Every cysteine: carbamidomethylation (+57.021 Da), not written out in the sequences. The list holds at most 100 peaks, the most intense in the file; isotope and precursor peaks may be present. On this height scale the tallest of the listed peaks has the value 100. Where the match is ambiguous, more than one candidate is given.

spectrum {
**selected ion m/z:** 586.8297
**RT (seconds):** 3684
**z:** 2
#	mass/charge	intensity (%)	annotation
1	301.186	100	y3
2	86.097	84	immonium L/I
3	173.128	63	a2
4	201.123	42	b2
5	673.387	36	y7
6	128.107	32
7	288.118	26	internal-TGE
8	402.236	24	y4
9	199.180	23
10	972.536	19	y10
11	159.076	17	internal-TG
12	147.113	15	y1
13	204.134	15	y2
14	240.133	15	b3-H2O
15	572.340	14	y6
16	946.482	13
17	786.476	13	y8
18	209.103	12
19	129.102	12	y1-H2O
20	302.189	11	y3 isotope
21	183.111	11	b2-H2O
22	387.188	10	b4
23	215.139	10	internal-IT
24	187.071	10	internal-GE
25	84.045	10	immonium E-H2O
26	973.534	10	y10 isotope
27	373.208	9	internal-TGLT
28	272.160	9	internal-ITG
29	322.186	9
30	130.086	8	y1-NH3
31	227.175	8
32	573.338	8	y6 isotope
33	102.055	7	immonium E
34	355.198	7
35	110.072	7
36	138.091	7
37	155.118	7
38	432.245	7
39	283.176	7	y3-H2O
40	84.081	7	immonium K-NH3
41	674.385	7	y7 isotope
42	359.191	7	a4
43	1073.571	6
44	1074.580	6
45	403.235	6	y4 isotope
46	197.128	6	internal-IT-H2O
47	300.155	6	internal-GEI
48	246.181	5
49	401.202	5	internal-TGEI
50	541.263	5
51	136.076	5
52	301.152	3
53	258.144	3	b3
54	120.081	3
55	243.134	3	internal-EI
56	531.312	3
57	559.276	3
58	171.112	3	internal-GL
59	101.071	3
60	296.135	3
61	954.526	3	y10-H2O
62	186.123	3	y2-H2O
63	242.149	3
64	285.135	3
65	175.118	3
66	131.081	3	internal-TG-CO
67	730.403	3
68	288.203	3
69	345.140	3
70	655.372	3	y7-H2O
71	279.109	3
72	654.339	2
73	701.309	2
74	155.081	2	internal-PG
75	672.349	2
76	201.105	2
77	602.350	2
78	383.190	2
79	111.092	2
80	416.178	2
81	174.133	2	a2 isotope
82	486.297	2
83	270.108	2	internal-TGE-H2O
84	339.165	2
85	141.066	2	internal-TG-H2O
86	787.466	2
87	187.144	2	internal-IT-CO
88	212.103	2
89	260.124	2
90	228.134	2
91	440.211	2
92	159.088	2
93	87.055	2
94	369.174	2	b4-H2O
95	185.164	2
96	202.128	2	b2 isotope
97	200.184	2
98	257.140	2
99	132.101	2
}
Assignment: VTGEITGLTPGK 0.99
PTMs: none
Precursor mass error: -0.0 ppm
Backbone bonds with an ion: 9 of 11
Source protein: Superoxide dismutase [Cu-Zn] (sod1, O73872)
Protein's organism: Danio rerio
Precursor neutral mass: 1171.645 Da
Order taken from the database: V1-T2, G7-L8

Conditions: Source organism: Danio rerio. Recorded for this sample: material: whole larvae; time: 6 days post fertilization. Proteins were digested with trypsin. The measurements were made on Q Exactive.